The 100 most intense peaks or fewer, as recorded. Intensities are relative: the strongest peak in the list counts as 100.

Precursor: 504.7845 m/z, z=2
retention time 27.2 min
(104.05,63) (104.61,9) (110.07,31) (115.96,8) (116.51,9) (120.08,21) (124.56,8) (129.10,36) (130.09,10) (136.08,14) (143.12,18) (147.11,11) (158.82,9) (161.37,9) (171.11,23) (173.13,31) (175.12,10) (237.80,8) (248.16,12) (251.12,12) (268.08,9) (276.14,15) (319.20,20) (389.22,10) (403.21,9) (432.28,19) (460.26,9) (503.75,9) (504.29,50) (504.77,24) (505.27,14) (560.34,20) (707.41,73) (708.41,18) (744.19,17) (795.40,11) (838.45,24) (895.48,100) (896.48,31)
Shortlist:
- LGMFQLATK [0.99]
Mods: none | Theoretical neutral mass: 1007.5474 Da | Intensity explained: 64% | Bonds covered: 8 of 8 | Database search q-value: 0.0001 | Protein's organism: Acididesulfobacillus acetoxydans | Observed mass: 1007.554 Da | Stretches of unproven order: none
Explained peaks: 147.11 y1; 248.16 y2; 319.20 y3; 432.28 y4; 560.34 y5; 707.41 y6; 838.45 y7; 895.48 y8; 171.11 b2; 129.10 y1-H2O; 130.09 y1-NH3; 143.12 a2; 276.14 internal FQ; 389.22 internal FQL; 460.26 internal FQLA; 104.05 imm M; 120.08 imm F; 708.41 y6 13C; 896.48 y8 13C

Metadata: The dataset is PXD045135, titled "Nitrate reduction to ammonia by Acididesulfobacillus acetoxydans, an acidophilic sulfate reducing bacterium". The sample was sourced from Acididesulfobacillus acetoxydans. Experimental condition: strain: DSM 29876; material: cells; medium: anoxic basal medium with glycerol and yeast extract; time: mid-exponential phase; treatment: sulfate as electron acceptor (20 mM sulfate). Digestion was done with trypsin. Acquisition details: instrument Orbitrap Exploris 480, fragmentation HCD.